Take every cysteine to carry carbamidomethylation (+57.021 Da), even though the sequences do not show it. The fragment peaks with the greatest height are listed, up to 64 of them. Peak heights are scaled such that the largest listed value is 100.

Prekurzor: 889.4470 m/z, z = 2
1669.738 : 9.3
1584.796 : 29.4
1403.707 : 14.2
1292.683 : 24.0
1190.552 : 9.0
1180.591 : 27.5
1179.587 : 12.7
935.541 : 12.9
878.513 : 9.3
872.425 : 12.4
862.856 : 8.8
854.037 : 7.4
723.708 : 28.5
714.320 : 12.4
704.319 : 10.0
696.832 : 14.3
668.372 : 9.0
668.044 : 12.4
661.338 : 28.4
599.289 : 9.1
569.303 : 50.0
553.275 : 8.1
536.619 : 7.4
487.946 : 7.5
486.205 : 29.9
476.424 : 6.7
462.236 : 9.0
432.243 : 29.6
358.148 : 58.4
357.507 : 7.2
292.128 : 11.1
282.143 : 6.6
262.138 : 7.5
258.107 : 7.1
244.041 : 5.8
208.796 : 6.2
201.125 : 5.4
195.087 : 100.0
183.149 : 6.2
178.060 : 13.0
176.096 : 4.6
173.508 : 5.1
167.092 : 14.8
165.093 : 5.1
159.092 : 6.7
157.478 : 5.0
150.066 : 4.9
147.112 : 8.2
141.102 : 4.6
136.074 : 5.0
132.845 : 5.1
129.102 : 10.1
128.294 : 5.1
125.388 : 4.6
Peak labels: 147.112 -> y1, 262.138 -> y2, 432.243 -> y4, 569.303 -> y5, 668.372 -> y6, 878.513 -> y8, 935.541 -> y9, 1179.587 -> y11, 1292.683 -> y12, 195.087 -> b2, 358.148 -> b3, 486.205 -> b4, 599.289 -> b5, 714.320 -> b6, 129.102 -> y1-H2O, 1403.707 -> y13-NH3, 167.092 -> a2, 292.128 -> int. YQ, 136.074 -> Imm-Y
Proposed sequence: GHYQIDEGPIVHGLDK 99%
Mods: none
Precursor error: -0.0 ppm
Intensity explained: 55%
Bond coverage: 12 of 15
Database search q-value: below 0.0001
Species: Mytilus edulis
Order not shown by the fragments: G1-H2, P9-I10, G13-L14

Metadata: Source species: Mytilus edulis. Recorded for this sample: material: digestive gland mitochondria; extract: phosphoprotein enrichment; treatment: normoxic control. The protease used was trypsin. Instrument | Q Exactive.